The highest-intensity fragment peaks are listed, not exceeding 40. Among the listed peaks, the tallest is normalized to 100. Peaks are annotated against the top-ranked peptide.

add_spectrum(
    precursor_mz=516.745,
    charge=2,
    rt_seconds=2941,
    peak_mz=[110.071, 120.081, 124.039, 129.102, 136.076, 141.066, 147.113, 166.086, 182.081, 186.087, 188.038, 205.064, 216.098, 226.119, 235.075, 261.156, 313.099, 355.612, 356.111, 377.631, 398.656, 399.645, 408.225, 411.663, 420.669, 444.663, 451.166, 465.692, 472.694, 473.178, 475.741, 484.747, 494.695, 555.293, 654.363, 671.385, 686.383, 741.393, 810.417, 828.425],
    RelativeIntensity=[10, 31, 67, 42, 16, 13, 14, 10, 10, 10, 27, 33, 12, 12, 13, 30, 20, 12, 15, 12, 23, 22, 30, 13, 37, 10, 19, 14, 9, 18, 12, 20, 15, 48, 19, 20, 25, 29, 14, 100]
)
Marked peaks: [(147.113, "y1"), (261.156, "y2"), (408.225, "y3"), (555.293, "y4"), (654.363, "y5"), (741.393, "y6"), (828.425, "y7"), (205.064, "b2"), (129.102, "y1-18"), (810.417, "y7-18"), (141.066, "b2-64"), (484.747, "p-64^2"), (120.081, "immonium F")]
First choice: GM[Oxidation]SSVFFNK
Confidence: near certain, 99%
Modified residues: oxidation on M2
Protein match: Cytosolic 10-formyltetrahydrofolate dehydrogenase (ALDH1L1, O75891)
Protein's organism: Homo sapiens
Observed mass: 1031.475 Da

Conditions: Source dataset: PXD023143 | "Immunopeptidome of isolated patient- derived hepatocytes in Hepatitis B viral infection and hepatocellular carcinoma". The sample was sourced from Homo sapiens. Sample details: extract: HLA-I bound peptides (immunoprecipitation). No protease step here; the peptides were measured undigested. Instrument: Orbitrap Fusion Lumos; fragmentation: HCD.